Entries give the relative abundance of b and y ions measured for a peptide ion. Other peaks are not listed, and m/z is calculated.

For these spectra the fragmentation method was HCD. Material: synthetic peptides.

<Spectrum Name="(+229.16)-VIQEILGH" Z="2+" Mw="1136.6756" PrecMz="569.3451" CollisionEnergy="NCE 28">
<peaks>
<pt mass="156.077" intensity="74" label="y1"/>
<pt mass="213.098" intensity="45" label="y2"/>
<pt mass="326.182" intensity="18" label="y3"/>
<pt mass="329.239" intensity="4" label="b1"/>
<pt mass="439.266" intensity="4" label="y4"/>
<pt mass="442.323" intensity="4" label="b2"/>
<pt mass="568.309" intensity="2" label="y5"/>
<pt mass="570.381" intensity="6" label="b3"/>
<pt mass="696.367" intensity="1" label="y6"/>
<pt mass="699.424" intensity="38" label="b4"/>
<pt mass="809.452" intensity="3" label="y7"/>
<pt mass="812.508" intensity="54" label="b5"/>
<pt mass="925.592" intensity="66" label="b6"/>
<pt mass="982.613" intensity="100" label="b7"/>
</peaks>
</Spectrum>

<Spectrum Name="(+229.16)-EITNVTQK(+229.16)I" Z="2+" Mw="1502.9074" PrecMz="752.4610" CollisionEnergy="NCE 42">
<peaks>
<pt mass="359.213" intensity="100" label="b1"/>
<pt mass="472.297" intensity="35" label="b2"/>
<pt mass="489.360" intensity="25" label="y2"/>
<pt mass="573.345" intensity="25" label="b3"/>
<pt mass="617.418" intensity="19" label="y3"/>
<pt mass="686.914" intensity="6" label="b8++"/>
<pt mass="687.387" intensity="51" label="b4"/>
<pt mass="718.466" intensity="26" label="y4"/>
<pt mass="786.456" intensity="24" label="b5"/>
<pt mass="817.534" intensity="7" label="y5"/>
<pt mass="887.504" intensity="11" label="b6"/>
<pt mass="931.577" intensity="7" label="y6"/>
<pt mass="1015.562" intensity="8" label="b7"/>
<pt mass="1032.625" intensity="15" label="y7"/>
<pt mass="1145.709" intensity="6" label="y8"/>
</peaks>
</Spectrum>

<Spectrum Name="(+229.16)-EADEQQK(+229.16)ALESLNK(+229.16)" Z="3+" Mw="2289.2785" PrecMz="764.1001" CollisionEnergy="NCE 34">
<peaks>
<pt mass="359.213" intensity="54" label="b1"/>
<pt mass="376.276" intensity="47" label="y1"/>
<pt mass="430.250" intensity="21" label="b2"/>
<pt mass="490.319" intensity="50" label="y2"/>
<pt mass="545.277" intensity="100" label="b3"/>
<pt mass="603.403" intensity="23" label="y3"/>
<pt mass="644.351" intensity="79" label="b7++"/>
<pt mass="674.319" intensity="25" label="b4"/>
<pt mass="679.869" intensity="78" label="b8++"/>
<pt mass="680.932" intensity="22" label="y8++"/>
<pt mass="690.435" intensity="62" label="y4"/>
<pt mass="736.411" intensity="64" label="b9++"/>
<pt mass="744.961" intensity="17" label="y9++"/>
<pt mass="800.933" intensity="60" label="b10++"/>
<pt mass="802.378" intensity="12" label="b5"/>
<pt mass="808.990" intensity="21" label="y10++"/>
<pt mass="819.477" intensity="35" label="y5"/>
<pt mass="844.449" intensity="23" label="b11++"/>
<pt mass="873.512" intensity="45" label="y11++"/>
<pt mass="900.991" intensity="11" label="b12++"/>
<pt mass="930.437" intensity="10" label="b6"/>
<pt mass="931.025" intensity="8" label="y12++"/>
<pt mass="932.561" intensity="22" label="y6"/>
<pt mass="958.012" intensity="15" label="b13++"/>
<pt mass="966.544" intensity="22" label="y13++"/>
<pt mass="1003.599" intensity="20" label="y7"/>
</peaks>
</Spectrum>

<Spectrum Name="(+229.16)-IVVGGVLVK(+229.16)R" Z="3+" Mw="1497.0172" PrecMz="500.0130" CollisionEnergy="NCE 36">
<peaks>
<pt mass="175.119" intensity="52" label="y1"/>
<pt mass="266.692" intensity="3" label="y2++"/>
<pt mass="316.226" intensity="4" label="y3++"/>
<pt mass="343.254" intensity="34" label="b1"/>
<pt mass="372.768" intensity="6" label="y4++"/>
<pt mass="442.323" intensity="33" label="b2"/>
<pt mass="450.813" intensity="3" label="y6++"/>
<pt mass="479.324" intensity="14" label="y7++"/>
<pt mass="528.858" intensity="28" label="y8++"/>
<pt mass="532.377" intensity="4" label="y2"/>
<pt mass="541.391" intensity="17" label="b3"/>
<pt mass="578.392" intensity="100" label="y9++"/>
<pt mass="598.413" intensity="12" label="b4"/>
<pt mass="631.445" intensity="6" label="y3"/>
<pt mass="655.434" intensity="75" label="b5"/>
<pt mass="662.460" intensity="44" label="b9++"/>
<pt mass="744.529" intensity="9" label="y4"/>
<pt mass="754.502" intensity="62" label="b6"/>
<pt mass="867.586" intensity="22" label="b7"/>
<pt mass="900.619" intensity="12" label="y6"/>
<pt mass="957.641" intensity="38" label="y7"/>
<pt mass="966.655" intensity="6" label="b8"/>
<pt mass="1056.709" intensity="27" label="y8"/>
<pt mass="1155.777" intensity="14" label="y9"/>
</peaks>
</Spectrum>

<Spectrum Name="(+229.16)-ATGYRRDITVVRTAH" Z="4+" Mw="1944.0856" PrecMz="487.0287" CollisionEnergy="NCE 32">
<peaks>
<pt mass="156.077" intensity="22" label="y1"/>
<pt mass="350.528" intensity="100" label="b7+++"/>
<pt mass="597.346" intensity="11" label="b14+++"/>
<pt mass="896.531" intensity="11" label="y8"/>
</peaks>
</Spectrum>

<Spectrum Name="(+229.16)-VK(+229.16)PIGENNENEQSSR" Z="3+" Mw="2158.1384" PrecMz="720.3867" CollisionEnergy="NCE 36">
<peaks>
<pt mass="175.119" intensity="73" label="y1"/>
<pt mass="262.151" intensity="11" label="y2"/>
<pt mass="329.239" intensity="42" label="b1"/>
<pt mass="343.752" intensity="100" label="b2++"/>
<pt mass="349.183" intensity="15" label="y3"/>
<pt mass="392.278" intensity="8" label="b3++"/>
<pt mass="448.820" intensity="49" label="b4++"/>
<pt mass="477.242" intensity="41" label="y4"/>
<pt mass="477.331" intensity="25" label="b5++"/>
<pt mass="541.852" intensity="53" label="b6++"/>
<pt mass="598.874" intensity="57" label="b7++"/>
<pt mass="606.284" intensity="16" label="y5"/>
<pt mass="655.895" intensity="37" label="b8++"/>
<pt mass="686.497" intensity="22" label="b2"/>
<pt mass="737.332" intensity="7" label="y13++"/>
<pt mass="777.438" intensity="43" label="b10++"/>
<pt mass="841.959" intensity="45" label="b11++"/>
<pt mass="849.370" intensity="21" label="y7"/>
<pt mass="905.989" intensity="14" label="b12++"/>
<pt mass="915.961" intensity="65" label="y14++"/>
<pt mass="949.505" intensity="15" label="b13++"/>
<pt mass="963.413" intensity="29" label="y8"/>
<pt mass="993.021" intensity="35" label="b14++"/>
<pt mass="1077.456" intensity="38" label="y9"/>
<pt mass="1082.697" intensity="11" label="b6"/>
<pt mass="1206.498" intensity="13" label="y10"/>
<pt mass="1263.520" intensity="66" label="y11"/>
<pt mass="1376.604" intensity="8" label="y12"/>
<pt mass="1473.656" intensity="79" label="y13"/>
</peaks>
</Spectrum>